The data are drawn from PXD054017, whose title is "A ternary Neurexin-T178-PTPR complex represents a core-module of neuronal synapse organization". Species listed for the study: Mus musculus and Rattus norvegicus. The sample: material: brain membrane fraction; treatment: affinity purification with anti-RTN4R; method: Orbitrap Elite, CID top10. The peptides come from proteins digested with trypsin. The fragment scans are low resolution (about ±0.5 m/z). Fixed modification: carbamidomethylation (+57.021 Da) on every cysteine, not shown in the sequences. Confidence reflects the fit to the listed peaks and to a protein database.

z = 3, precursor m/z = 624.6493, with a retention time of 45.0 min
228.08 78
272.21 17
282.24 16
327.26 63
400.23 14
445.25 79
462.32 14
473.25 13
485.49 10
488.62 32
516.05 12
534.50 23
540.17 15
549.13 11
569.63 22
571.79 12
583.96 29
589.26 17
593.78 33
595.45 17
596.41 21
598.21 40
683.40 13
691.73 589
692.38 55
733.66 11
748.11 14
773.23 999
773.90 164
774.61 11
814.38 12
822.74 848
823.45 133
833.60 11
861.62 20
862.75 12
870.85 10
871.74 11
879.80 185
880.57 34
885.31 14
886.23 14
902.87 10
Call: INVYYNEAT[Formyl]GGKYVPR (confidence 35%)
Observed mass: 1870.926 Da
Peak assignments: 228.08 -> b(2); 327.26 -> b(3); 488.62 -> y(9) 2+; 534.50 -> y(4); 691.73 -> y(12) 2+; 773.23 -> y(13) 2+; 822.74 -> y(14) 2+; 879.80 -> y(15) 2+